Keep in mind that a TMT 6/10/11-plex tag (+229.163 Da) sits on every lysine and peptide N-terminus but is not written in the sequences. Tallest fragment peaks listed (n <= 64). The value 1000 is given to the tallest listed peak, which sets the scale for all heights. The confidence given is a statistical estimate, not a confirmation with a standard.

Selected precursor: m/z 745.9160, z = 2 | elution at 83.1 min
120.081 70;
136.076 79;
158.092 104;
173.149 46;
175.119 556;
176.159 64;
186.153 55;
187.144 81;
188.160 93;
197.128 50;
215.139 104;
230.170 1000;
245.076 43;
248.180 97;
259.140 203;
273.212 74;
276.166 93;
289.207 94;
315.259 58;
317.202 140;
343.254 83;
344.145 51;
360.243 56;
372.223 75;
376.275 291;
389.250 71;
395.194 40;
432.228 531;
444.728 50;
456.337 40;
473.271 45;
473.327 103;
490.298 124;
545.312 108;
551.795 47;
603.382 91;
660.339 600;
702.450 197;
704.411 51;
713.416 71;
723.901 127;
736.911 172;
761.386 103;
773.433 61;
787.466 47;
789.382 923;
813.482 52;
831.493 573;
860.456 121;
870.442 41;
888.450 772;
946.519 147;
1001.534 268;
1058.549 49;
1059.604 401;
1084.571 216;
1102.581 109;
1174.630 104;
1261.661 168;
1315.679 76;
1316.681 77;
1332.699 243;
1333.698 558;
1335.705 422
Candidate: SDLDEVITLTR
Chance of being right: 0.99
Molecular formula: C61[13C]4H112N15[15N]O23; Calculated mass: 1489.8191 Da; Precursor mass error: -1.1 ppm; Explained intensity: 72%; Bonds covered: 10 of 10; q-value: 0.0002; Protein match: Survival of motor neuron-related-splicing factor 30 (Spf30, Q95RI7); Residues: 33-43
Annotated peaks:
- 158.09: y1-NH3
- 175.12: y1
- 187.14: internal-IT-CO
- 197.13: internal-IT-H2O
- 215.14: internal-IT
- 230.17: cleaved tag
- 245.08: internal-DE
- 259.14: y2-NH3
- 276.17: y2
- 289.21: a1
- 317.20: b1
- 344.15: internal-DLD
- 372.22: y3-NH3
- 389.25: y3
- 432.23: b2
- 473.27: y4-NH3
- 490.30: y4
- 545.31: b3
- 603.38: y5
- 660.34: b4
- 702.45: y6
- 736.91: precursor-H2O^2+
- 761.39: a5
- 789.38: b5
- 813.48: y7-H2O
- 831.49: y7
- 860.46: a6
- 870.44: b6-H2O
- 888.45: b6
- 946.52: y8
- 1001.53: b7
- 1059.60: y9
- 1084.57: b8-H2O
- 1102.58: b8
- 1174.63: y10

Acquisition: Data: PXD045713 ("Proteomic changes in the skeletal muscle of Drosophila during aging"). Sample from Drosophila melanogaster. Recorded for this sample: run type: fraction series; strain: w1118; material: thorax (skeletal muscle), male; mixed conditions: age 1 week and 8 weeks; fraction: 10. The peptides result from digestion with trypsin. Mass spectrometer: Orbitrap Fusion. Fragmentation method: HCD.